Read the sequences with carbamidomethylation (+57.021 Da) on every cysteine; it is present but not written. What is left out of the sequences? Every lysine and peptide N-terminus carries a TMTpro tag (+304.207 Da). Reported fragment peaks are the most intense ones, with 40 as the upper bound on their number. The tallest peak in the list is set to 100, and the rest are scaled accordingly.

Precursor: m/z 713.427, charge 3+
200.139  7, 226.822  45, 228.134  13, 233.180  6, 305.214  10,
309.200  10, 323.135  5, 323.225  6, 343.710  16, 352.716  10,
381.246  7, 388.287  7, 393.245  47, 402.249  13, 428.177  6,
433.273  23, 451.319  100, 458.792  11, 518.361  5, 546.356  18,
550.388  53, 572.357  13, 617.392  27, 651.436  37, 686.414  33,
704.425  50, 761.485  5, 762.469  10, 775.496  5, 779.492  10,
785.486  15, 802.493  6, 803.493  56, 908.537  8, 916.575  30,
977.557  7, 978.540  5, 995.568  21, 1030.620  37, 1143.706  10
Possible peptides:
#1 QIASVLNISEQTVK (99%)
Chemical formula: C82[13C]14H166N20[15N]4O29 | Matched intensity: 75% | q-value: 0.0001 | Neutral mass: 2137.259 Da
Fragment assignments:
internal LN-CO 200.139
internal LN 228.134
intact tag 305.214
y(4)-H2O^2+ 381.246
b(1) 433.273
y(1) 451.319
a(2) 518.361
b(2) 546.356
y(2) 550.388
b(3) 617.392
y(3) 651.436
b(4)-H2O 686.414
b(4) 704.425
y(4)-H2O 761.485
y(4)-NH3 762.469
a(5) 775.496
y(4) 779.492
b(5)-H2O 785.486
b(5) 803.493
y(5) 908.537
b(6) 916.575
y(6)-H2O 977.557
y(6)-NH3 978.540
y(6) 995.568
b(7) 1030.620
b(8) 1143.706

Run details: Enzyme used for proteolysis: trypsin. Mass spectrometer used: Orbitrap Fusion Lumos.